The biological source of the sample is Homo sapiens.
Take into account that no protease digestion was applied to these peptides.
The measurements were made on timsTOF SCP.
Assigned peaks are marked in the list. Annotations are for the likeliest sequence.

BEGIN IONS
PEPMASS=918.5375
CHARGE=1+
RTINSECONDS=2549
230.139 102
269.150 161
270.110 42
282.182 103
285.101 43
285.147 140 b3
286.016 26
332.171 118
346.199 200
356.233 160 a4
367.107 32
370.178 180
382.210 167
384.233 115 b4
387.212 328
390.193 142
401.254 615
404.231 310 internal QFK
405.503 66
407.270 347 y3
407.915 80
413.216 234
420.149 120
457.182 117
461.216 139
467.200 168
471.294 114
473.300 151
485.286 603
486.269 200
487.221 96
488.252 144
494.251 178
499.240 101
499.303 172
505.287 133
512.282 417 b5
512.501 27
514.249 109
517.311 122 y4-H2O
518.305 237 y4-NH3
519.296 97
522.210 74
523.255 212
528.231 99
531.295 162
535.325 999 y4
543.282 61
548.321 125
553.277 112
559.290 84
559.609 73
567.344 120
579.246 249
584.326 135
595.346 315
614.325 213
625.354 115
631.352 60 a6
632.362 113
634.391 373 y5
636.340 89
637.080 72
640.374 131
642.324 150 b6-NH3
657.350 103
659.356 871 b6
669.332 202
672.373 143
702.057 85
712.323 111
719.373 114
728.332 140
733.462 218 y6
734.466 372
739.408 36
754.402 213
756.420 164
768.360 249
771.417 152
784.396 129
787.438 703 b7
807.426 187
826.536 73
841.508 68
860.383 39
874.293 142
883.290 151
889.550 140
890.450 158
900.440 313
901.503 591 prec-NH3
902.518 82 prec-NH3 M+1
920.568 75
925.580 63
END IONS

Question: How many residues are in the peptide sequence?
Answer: Residues: 8.

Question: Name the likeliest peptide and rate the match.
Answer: GQVVQFKL
Confidence in the match: 99%
Also possible: none

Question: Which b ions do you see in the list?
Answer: b3, b4, b5, b6 and b7.